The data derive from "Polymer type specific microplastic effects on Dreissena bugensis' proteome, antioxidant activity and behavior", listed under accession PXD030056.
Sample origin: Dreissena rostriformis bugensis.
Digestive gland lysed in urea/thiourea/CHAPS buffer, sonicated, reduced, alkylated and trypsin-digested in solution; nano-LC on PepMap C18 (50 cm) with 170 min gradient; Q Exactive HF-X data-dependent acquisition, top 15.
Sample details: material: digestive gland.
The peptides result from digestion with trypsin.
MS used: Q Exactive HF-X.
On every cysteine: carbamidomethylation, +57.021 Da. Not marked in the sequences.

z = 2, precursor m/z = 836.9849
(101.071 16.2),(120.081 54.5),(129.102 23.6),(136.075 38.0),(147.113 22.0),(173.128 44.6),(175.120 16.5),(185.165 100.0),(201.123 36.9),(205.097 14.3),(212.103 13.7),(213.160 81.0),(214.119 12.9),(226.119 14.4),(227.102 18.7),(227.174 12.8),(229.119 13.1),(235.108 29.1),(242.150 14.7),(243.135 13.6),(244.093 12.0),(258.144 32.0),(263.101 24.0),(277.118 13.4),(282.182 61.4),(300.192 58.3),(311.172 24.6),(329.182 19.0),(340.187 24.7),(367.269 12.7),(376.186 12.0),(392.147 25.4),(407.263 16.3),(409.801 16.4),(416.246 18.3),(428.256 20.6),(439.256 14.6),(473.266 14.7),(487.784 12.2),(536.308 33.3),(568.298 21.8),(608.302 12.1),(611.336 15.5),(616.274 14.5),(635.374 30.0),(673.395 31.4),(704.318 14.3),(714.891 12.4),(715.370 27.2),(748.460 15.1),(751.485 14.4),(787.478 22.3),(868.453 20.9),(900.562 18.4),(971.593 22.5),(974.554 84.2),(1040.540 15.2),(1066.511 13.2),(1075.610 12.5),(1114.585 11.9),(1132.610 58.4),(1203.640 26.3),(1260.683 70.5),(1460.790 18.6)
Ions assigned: y1 +K (147.113) | y3 +FL (407.263) | y4 +E (536.308) | y5 +V (635.374) | y6 +I (748.460) | y8 +PE (974.554) | y8++ (487.784) | y9 +T (1075.610) | y10 +G (1132.610) | y12 +GA (1260.683) | y14 +SL (1460.790) | b2 +VI (213.160) | b3 +S (300.192) | y1-H2O (129.102) | b3-H2O (282.182) | a2 (185.165) | IS-CO internal (173.128) | IS internal (201.123) | PE internal (227.102) | VE internal (229.119) | LGA internal (242.150) | EI internal (243.135) | SLG internal (258.144) | EF internal (277.118) | SLGA internal (329.182) | PEI internal (340.187) | VEF internal (376.186) | PEIV internal (439.256) | PEIVE internal (568.298) | PEIVEF internal (715.370) | imm(F) (120.081)
Proposed peptides:
  VISLGAGTPEIVEFLK (90%)
Mods: none
Calculated mass: 1671.9447 Da
Precursor mass error: +6.3 ppm
Matched intensity: 64%
Backbone bonds with an ion: 11 of 15
Stretches of unproven order: V1-I2, G5-A6, P9-E10, F14-L15